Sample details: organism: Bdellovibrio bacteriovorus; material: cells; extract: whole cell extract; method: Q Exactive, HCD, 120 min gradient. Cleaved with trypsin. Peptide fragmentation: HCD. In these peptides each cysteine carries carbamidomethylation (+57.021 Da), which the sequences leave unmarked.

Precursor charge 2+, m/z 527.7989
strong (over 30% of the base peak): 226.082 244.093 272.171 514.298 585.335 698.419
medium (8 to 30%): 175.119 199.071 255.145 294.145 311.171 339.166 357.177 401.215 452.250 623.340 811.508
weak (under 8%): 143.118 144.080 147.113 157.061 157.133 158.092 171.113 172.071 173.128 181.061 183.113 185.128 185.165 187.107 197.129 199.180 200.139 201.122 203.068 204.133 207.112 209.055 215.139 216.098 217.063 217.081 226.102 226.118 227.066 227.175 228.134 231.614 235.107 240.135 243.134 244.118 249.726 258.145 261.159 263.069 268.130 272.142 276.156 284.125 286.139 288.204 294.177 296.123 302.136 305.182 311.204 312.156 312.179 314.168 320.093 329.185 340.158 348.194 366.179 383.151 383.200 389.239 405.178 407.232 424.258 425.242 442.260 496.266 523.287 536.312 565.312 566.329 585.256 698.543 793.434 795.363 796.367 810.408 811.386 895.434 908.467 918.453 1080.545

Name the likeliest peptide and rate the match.
ENILALEPR, confident, 99%

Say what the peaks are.
157.133 is internal-LA-CO | 158.092 is y1-NH3 | 175.119 is y1 | 185.128 is internal-LA | 199.180 is internal-IL-CO | 200.139 is internal-NI-CO | 215.139 is internal-LE-CO | 216.098 is a2 | 226.082 is b2-H2O | 227.066 is b2-NH3 | 227.175 is internal-IL | 228.134 is internal-NI | 243.134 is internal-LE | 244.093 is b2 | 255.145 is y2-NH3 | 272.171 is y2 | 329.185 is a3 | 339.166 is b3-H2O | 357.177 is b3 | 383.200 is y3-H2O | 401.215 is y3 | 452.250 is b4-H2O | 514.298 is y4 | 523.287 is b5-H2O | 585.335 is y5 | 698.419 is y6 | 811.508 is y7

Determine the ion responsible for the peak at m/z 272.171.
m/z 272.171 is identified as y2, representing the last 2 residues (PR), charge 1+.